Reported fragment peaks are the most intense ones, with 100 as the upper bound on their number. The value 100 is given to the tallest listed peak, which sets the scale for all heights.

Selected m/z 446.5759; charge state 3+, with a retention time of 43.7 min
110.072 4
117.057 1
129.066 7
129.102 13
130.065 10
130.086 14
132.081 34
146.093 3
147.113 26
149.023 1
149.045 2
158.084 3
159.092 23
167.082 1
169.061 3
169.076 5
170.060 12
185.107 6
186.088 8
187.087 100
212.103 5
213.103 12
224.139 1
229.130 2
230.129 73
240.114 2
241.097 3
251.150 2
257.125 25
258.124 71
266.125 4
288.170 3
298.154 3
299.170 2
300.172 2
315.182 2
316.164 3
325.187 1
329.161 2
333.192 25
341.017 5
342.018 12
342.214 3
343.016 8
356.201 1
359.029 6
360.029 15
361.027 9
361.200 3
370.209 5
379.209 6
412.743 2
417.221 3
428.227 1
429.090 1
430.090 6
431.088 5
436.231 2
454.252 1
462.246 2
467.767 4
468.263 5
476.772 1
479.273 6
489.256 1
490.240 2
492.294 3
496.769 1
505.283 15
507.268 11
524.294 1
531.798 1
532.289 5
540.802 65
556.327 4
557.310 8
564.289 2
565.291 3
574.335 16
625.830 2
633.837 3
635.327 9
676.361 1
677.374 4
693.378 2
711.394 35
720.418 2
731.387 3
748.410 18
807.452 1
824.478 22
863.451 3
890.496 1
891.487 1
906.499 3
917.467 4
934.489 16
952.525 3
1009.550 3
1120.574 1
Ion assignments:
- 230.129: a2
- 258.124: b2
- 540.802: y9++
- 711.394: y5
- 147.113: y1
- 333.192: y2
- 257.125: internal AGQ
- 159.092: Imm-W
- 824.478: y6
- 574.335: y4
- 505.283: y8++
- 130.086: y1-NH3
- 129.102: y1-H2O
- 507.268: internal QLHQ
- 186.088: internal GQ
- 557.310: y4-NH3
- 129.066: internal AG
- 379.209: internal QLH
- 468.263: y7-NH3++
- 370.209: internal AGQL
- 532.289: y9-NH3++
- 266.125: internal HQ
- 556.327: y4-H2O
- 110.072: Imm-H
- 633.837: y10++
- 492.294: internal LHQL
- 565.291: internal HQLW
- 316.164: y2-NH3
- 1009.550: y8
- 329.161: b3
- 436.231: internal GQLH
- 315.182: y2-H2O
- 300.172: internal LW
- 251.150: internal LH
- 299.170: internal GQL
- 240.114: b2-H2O
- 412.743: y6++
- 428.227: internal QLW
- 476.772: y7++
- 807.452: y6-NH3
- 496.769: y8-NH3++
- 356.201: y5++
Match: AWAGQLHQLWK
Chance of being right: 0.99
Modified residues: none
Molecular formula: C64H92N18O14
Calculated monoisotopic mass: 1336.7040 Da
Bonds covered: 9 of 10
Protein match: Trehalase (TREH, O43280)
Protein's organism: Homo sapiens
Neutral mass: 1336.706 Da
Residues whose order the peaks leave open: Q8-L9

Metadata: Sample organism: Homo sapiens. Protein digestion was performed with trypsin. Fragmentation technique: HCD.